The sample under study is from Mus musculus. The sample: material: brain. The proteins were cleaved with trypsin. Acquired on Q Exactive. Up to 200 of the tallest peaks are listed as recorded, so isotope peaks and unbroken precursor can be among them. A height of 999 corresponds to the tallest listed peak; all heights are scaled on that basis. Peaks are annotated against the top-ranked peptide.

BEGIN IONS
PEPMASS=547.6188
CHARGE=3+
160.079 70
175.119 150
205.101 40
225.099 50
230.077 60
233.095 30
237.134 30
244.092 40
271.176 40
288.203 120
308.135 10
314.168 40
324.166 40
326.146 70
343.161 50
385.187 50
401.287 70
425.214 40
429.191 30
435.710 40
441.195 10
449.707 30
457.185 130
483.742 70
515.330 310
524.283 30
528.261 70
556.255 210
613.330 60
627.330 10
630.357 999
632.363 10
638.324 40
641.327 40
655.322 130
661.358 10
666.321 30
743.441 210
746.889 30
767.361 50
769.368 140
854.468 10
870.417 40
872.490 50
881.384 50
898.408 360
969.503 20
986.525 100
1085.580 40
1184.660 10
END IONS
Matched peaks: 630.357: y5; 898.408: b8; 515.330: y4; 556.255: b5; 743.441: y6; 175.119: y1; 769.368: b7; 457.185: b4; 655.322: b6; 288.203: y2; 986.525: y8; 326.146: int. TSH; 401.287: y3; 528.261: a5; 230.077: int. DN; 613.330: y5-NH3; 225.099: int. SH; 343.161: int. VNE; 385.187: b7++; 872.490: y7; 881.384: b8-NH3; 205.101: a2; 244.092: int. NE; 271.176: y2-NH3; 324.166: int. SHV; 425.214: int. TSHV; 870.417: a8; 233.095: b2; 237.134: int. HV; 429.191: a4; 449.707: b8++; 746.889: y13-NH3++; 969.503: y8-NH3; 308.135: int. TSH-H2O; 441.195: b8-NH3++; 627.330: a6; 661.358: y11++; 854.468: y7-H2O; 1184.660: y10
Top hit: MTSHVVNEIDNILR
Certainty: very high, 99%
Other candidates: -
Mods: none
Elemental formula: C69H117N21O23S
Calculated monoisotopic mass: 1639.8352 Da
Error: -0.4 ppm
Cleavages seen: 12 of 13
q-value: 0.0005
Protein: Voltage-gated potassium channel subunit beta-1 (Kcnab1, P63143)
Taxon: Mus musculus
Precursor neutral mass: 1639.835 Da